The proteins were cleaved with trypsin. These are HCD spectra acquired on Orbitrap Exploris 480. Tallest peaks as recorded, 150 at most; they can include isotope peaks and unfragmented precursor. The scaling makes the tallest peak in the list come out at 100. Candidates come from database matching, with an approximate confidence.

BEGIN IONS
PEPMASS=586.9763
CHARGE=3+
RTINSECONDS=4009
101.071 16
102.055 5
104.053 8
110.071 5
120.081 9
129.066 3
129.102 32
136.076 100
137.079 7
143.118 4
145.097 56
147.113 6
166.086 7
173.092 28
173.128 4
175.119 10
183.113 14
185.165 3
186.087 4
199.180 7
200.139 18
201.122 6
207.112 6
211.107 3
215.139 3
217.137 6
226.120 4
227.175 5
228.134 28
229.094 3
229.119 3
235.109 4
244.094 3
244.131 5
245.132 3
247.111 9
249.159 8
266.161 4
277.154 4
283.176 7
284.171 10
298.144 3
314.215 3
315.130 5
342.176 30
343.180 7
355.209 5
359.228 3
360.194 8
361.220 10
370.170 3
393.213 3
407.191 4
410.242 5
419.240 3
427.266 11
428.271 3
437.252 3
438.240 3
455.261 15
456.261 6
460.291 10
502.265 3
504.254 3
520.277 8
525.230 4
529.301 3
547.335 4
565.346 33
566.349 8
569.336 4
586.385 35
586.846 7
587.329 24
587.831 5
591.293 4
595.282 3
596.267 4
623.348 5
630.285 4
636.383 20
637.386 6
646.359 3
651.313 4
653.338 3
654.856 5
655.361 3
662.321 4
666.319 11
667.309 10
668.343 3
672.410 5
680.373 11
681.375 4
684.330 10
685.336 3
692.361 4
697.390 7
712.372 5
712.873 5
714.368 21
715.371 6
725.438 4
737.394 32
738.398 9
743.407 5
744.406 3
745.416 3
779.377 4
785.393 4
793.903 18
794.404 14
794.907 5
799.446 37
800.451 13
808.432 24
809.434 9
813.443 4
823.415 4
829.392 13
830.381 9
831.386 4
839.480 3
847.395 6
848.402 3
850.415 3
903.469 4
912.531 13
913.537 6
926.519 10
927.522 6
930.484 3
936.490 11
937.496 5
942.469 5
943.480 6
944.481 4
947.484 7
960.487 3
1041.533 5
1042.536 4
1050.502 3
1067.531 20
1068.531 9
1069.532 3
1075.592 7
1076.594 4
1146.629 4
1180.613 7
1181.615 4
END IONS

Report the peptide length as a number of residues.
Its length is 16 residues.

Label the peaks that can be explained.
147.113 y1 +K | 284.171 y2 +H | 355.209 y3 +A | 565.346 y5 +PL | 283.176 y5++ | 636.383 y6 +A | 799.446 y7 +Y | 912.531 y8 +L | 1075.592 y9 +Y | 1146.629 y10 +A | 228.134 b2 +QV | 684.330 b7 | 847.395 b8 +Y | 960.487 b9 +L | 129.102 y1-H2O | 266.161 y2-H2O | 211.107 b2-NH3 | 525.230 b5-NH3 | 595.282 b6-H2O | 596.267 b6-NH3 | 666.319 b7-H2O | 667.309 b7-NH3 | 942.469 b9-H2O | 101.071 a1 | 200.139 a2 | 315.130 internal ANE | 419.240 internal PLAH | 102.055 immonium E | 110.071 immonium H | 136.076 immonium Y | 137.079 immonium Y isotope | 566.349 y5 isotope | 637.386 y6 isotope | 685.336 b7 isotope | 800.451 y7 isotope | 848.402 b8 isotope | 913.537 y8 isotope | 943.480 b9-H2O isotope | 944.481 b9-H2O 2nd isotope | 1076.594 y9 isotope

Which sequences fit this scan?
  QVANEAAYLYAPLAHK | high, 99%
Probably co-isolated: TAYDKIMQAGGYVSVR [z=3] - 173.092 b2 | 175.119 y1 | 361.220 y3 | 460.291 y4 | 623.348 y5 | 680.373 y6 | 692.361 b6 | 737.394 y7 | 808.432 y8 | 936.490 y9 | 1067.531 y10 | 1180.613 y11